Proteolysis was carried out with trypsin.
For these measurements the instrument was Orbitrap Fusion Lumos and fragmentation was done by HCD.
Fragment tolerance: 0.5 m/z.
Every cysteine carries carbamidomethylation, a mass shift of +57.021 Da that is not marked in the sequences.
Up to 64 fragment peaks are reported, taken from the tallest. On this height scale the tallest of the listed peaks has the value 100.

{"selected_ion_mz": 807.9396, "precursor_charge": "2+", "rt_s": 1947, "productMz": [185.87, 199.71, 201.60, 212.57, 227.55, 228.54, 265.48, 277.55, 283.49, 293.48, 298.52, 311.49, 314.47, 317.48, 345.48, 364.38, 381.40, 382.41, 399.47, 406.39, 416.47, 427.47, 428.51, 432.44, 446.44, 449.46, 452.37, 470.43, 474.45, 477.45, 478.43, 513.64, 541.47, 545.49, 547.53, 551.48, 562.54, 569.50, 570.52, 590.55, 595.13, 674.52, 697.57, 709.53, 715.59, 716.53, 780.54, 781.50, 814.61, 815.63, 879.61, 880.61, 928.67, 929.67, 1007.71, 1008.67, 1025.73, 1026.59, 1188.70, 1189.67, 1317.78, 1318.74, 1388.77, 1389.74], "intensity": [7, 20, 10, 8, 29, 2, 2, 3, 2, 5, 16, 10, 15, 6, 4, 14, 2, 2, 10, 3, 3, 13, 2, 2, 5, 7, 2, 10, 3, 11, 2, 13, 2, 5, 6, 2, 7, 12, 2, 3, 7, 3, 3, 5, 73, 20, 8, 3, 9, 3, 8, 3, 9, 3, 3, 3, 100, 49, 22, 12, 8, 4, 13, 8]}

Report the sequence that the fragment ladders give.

Precursor m/z 807.9396 at 2+ works out to 1613.865 Da neutral mass.

y ions: C-terminus first, starting mass water plus a proton (19.018):
y(n) 317.48: +298.46 = a gap that this step does not resolve
y(n) 446.44: +128.96 = E
y(n) 547.53: +101.09 = T
y(n) 715.59: +168.06 = perhaps A + P (order unknown)
y(n) 814.61: +99.02 = V
y(n) 928.67: +114.06 = N
y(n) 1025.73: +97.06 = P
y(n) 1188.70: +162.97 = Y
y(n) 1317.78: +129.08 = E
y(n) 1388.77: +70.99 = A
Subtracting the last y ion from MH+: 226.10 = perhaps E + P, or L/I + L/I (order unknown)

The b series goes from the N-terminus, and its starting value is a proton (1.007):
b2 227.55: +226.54 = perhaps E + P, or L/I + L/I (order unknown)
b3 298.52: +70.97 = A
b4 427.47: +128.95 = E
b5 590.55: +163.08 = Y

That gives [226.54]AEYPNV[168.06]TE[298.46]; these steps do not settle the rest.

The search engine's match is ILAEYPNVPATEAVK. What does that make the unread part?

226.54 = IL (calculated 226.168)
168.06 = PA (calculated 168.090)
298.46 = AVK (calculated 298.200)
Whole peptide: calculated 1613.866 Da, measured 1613.865.

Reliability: confident, 99%
Fragment matches: 227.55 b2, 298.52 b3, 317.48 y3, 399.47 a4, 427.47 b4, 446.44 y4, 513.64 y10++, 547.53 y5, 562.54 a5, 590.55 b5, 595.13 y11++, 697.57 y7-H2O, 715.59 y7, 716.53 y7 M+1, 814.61 y8, 815.63 y8 M+1, 928.67 y9, 929.67 y9 M+1, 1007.71 y10-H2O, 1008.67 y10-NH3, 1025.73 y10, 1026.59 y10 M+1, 1188.70 y11, 1189.67 y11 M+1, 1317.78 y12, 1318.74 y12 M+1, 1388.77 y13, 1389.74 y13 M+1